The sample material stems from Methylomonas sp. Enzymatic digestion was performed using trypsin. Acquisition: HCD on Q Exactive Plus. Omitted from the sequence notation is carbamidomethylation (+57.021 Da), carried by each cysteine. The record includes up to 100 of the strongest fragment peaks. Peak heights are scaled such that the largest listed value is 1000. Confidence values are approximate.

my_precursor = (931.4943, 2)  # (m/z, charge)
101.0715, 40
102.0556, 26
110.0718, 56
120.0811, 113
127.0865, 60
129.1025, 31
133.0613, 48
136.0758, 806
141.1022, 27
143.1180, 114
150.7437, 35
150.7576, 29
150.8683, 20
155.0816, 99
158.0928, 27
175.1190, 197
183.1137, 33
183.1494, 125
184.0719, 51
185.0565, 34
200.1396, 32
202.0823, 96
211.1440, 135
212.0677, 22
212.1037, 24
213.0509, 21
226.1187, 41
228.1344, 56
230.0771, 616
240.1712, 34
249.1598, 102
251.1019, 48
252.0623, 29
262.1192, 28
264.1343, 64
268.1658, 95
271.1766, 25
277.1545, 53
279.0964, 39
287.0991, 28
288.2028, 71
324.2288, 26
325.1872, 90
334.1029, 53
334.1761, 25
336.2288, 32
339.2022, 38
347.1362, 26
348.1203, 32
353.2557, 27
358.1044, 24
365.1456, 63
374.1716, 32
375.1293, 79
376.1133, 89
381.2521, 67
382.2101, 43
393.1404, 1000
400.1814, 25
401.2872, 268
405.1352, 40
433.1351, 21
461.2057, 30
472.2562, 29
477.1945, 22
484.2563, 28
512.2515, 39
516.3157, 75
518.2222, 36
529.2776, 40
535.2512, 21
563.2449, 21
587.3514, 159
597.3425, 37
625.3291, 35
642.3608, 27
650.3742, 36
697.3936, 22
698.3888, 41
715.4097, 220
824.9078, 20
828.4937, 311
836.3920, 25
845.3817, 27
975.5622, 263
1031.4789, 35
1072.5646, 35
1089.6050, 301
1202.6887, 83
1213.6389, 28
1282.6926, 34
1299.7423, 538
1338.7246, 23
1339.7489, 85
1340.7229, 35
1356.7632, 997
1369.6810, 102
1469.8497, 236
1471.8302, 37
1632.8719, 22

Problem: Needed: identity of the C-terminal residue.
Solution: Arginine [R].

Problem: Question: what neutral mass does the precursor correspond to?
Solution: The calculation (m/z − 1.00728) × 2 returns 1860.974 Da.

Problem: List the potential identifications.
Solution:
1. NDYLGPLNFLQADLLR (very high)

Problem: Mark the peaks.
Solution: 175.1190: y1; 288.2028: y2; 401.2872: y3; 516.3157: y4; 587.3514: y5; 715.4097: y6; 828.4937: y7; 975.5622: y8; 1089.6050: y9; 1202.6887: y10; 1299.7423: y11; 650.3742: y11^2+; 1356.7632: y12; 1469.8497: y13; 230.0771: b2; 393.1404: b3; 563.2449: b5; 158.0928: y1-17; 271.1766: y2-17; 697.3936: y6-18; 698.3888: y6-17; 1339.7489: y12-17; 212.0677: b2-18; 213.0509: b2-17; 375.1293: b3-18; 376.1133: b3-17; 202.0823: a2; 365.1456: a3; 535.2512: a5; 127.0865: internal GP-28; 155.0816: internal GP; 183.1494: internal PL-28; 200.1396: internal LN-28; 211.1440: internal PL; 228.1344: internal LN; 249.1598: internal YL-28; 251.1019: internal DY-28; 262.1192: internal NF; 268.1658: internal LGP; 277.1545: internal YL; 279.0964: internal DY; 325.1872: internal PLN; 334.1761: internal YLG; 381.2521: internal LGPL; 382.2101: internal GPLN; 472.2562: internal PLNF; 101.0715: Imm-Q; 120.0811: Imm-F; 136.0758: Imm-Y

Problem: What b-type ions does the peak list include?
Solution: b2, b3 and b5.

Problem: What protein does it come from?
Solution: Phosphoenolpyruvate carboxylase (ppc, A0A177N2X0, Methylomonas koyamae), residues 884 to 899.

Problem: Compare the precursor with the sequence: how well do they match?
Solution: Calculated m/z: 931.4940; error: +0.3 ppm.